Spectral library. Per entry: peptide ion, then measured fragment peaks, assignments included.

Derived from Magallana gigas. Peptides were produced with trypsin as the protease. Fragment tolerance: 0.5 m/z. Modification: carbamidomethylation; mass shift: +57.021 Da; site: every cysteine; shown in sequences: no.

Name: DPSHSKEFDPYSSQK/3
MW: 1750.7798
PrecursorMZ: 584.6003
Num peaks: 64
355.36 16 y6 2+
382.23 4
410.30 5
455.74 5
463.46 7
464.89 24 b8 2+
465.78 4
485.08 8 y12 3+
486.50 4
498.57 5
499.36 4
508.00 4
513.01 6
513.96 20
519.24 5
522.35 49 b9 2+
523.18 6
530.52 5
540.36 11
546.43 100 y14 3+
547.48 8
548.40 4
549.44 6
550.14 4
551.70 4
552.44 6
554.79 5
556.10 5
558.26 9
561.58 5
562.53 9
563.57 9
564.74 8
565.66 13
566.47 17
567.45 23
568.54 36
569.57 5
571.84 7
572.89 14
573.64 10
575.05 40
575.86 29
577.42 8
651.10 4
652.39 6
658.44 8 y11 2+
660.51 4
663.34 30
664.20 5
691.41 6 y6-H2O
692.46 5
694.03 9
698.52 4
709.39 44 y6
710.39 16 y6 iso1
711.41 5
727.01 12 y12 2+
728.12 4
729.20 6
770.54 9 y13 2+
824.41 5 y7
928.57 4 b8
1043.47 5 b9
Chance of being right: 0.99

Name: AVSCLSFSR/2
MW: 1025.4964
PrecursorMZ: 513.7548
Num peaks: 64
171.12 5 b2
249.23 6
262.22 5 y2
277.33 4
384.54 6
400.30 4 b4-H2O
406.80 11
409.28 11 y3
419.84 6
428.83 52 y7 2+
431.23 7
436.97 4
440.61 5
449.48 6
469.45 5
470.29 4
475.86 84
476.70 7
478.45 6
482.48 5
485.13 4
486.47 4
487.43 5
492.40 7
495.31 9
496.29 34 y4
497.28 5 y4 iso1
498.98 6
500.95 11
501.80 7
504.54 100 parent-H2O 2+
505.35 33
506.83 15
507.44 8
531.33 13 b5
564.19 5
572.17 4
590.59 11
591.43 4
609.39 11 y5
614.77 10
615.54 8
618.38 9 b6
630.42 6
645.56 4
646.51 14
649.45 8
654.72 13
655.43 5
663.58 14
664.53 31
665.50 9
713.14 22
714.08 7
749.38 18
750.38 8
765.39 5 b7
769.41 9 y6
770.39 4 y6 iso1
783.43 5
809.49 4
812.50 9
856.41 49 y7
857.41 11 y7 iso1
Chance of being right: 0.99

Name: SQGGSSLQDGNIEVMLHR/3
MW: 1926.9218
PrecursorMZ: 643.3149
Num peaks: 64
216.13 4 b2
331.30 2
535.11 2
544.41 4
556.14 2
557.09 3
558.07 2
563.26 2
573.34 2
584.12 2
590.95 2
592.19 2
593.03 6
602.40 2
607.57 2
608.46 8
611.55 7
612.60 2
614.61 2
617.40 4 b7
619.89 8
620.98 3
622.23 5
624.16 2
625.20 4
625.94 29
627.32 2
630.19 2
631.30 6
632.03 21
633.52 6
634.34 9
634.96 5
656.54 3 y11 2+
710.23 3
713.03 3 y12 2+
714.05 2
718.15 2
756.63 6 y13 2+
757.50 3
784.48 2
785.64 2
786.59 2
794.62 2
800.12 5
812.63 2
813.54 2
819.34 3
823.45 3
824.42 2
826.61 2
828.57 10 y15 2+
829.50 2
833.14 2
839.29 2
848.20 9 y16-H2O 2+
849.02 3
850.70 2
857.14 100 y16 2+
857.94 26
924.45 4
925.45 2
1087.51 2
1088.57 2
Chance of being right: 0.99

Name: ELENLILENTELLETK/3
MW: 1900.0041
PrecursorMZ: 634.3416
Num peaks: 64
248.34 3
359.28 4 y3-H2O
377.32 7 y3
465.48 3
474.40 3 y8 2+
490.34 5 y4
520.41 5
529.63 3
530.35 4
538.65 3
542.34 3
550.24 3
571.34 4
576.42 4
577.50 3
581.31 12 b5-H2O
582.27 4 b5-H2O iso1
585.47 7
586.52 15 y10-H2O 2+ or y5-NH3
587.44 6
590.45 4
595.52 18 y10 2+
599.32 8 b5
603.44 9 y5
604.45 4 y5 iso1
607.32 3
608.36 8
610.81 4
613.35 4
616.68 26
617.43 11
618.53 3
619.45 3
621.68 3
622.71 100
625.56 11
643.13 13 y11-H2O 2+
652.10 6 y11 2+
694.40 9 b6-H2O
695.43 5
699.68 4
700.49 6
706.65 9 b12 2+
712.46 10 b6
713.43 3 b6 iso1
732.46 6 y6
733.48 3 y6 iso1
753.27 3
754.29 3
756.64 5
762.89 8 b13 2+
763.61 9
795.37 3
807.72 3
808.56 3
812.72 5
813.52 3
819.44 4
821.26 5
827.71 5
829.66 3
844.95 7
878.09 4
947.58 3 y8
Chance of being right: 0.99

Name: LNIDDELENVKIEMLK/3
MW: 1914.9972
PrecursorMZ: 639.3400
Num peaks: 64
228.17 8 b2
341.38 3
416.31 4
439.38 3
488.03 5
512.40 2
529.32 3
552.51 5
560.44 3
579.32 4
589.54 2
590.51 4
603.45 3
608.92 8 y10 2+
609.54 2
611.36 3
612.70 3
613.52 2
618.62 3
620.45 4
621.43 9
622.39 3
624.65 4
625.42 3
626.46 4
627.62 10
628.51 3
629.68 7
630.55 9
666.34 3
673.58 10 y11 2+
692.44 4
694.59 3
702.48 3
730.10 3
731.14 30 y12 2+
731.99 4
735.69 3
742.35 2
758.20 4
758.98 4
779.63 3
788.64 71 y13 2+
789.50 8
792.81 6
796.03 15
796.78 5
797.41 2
807.67 6
827.85 8
828.61 11
829.56 3
833.80 13
834.54 4
845.17 100 y14 2+
845.98 15
855.41 3
871.27 2
888.12 10
889.01 4
893.61 5
902.16 25 y15 2+
903.08 3
907.27 4
Chance of being right: 0.99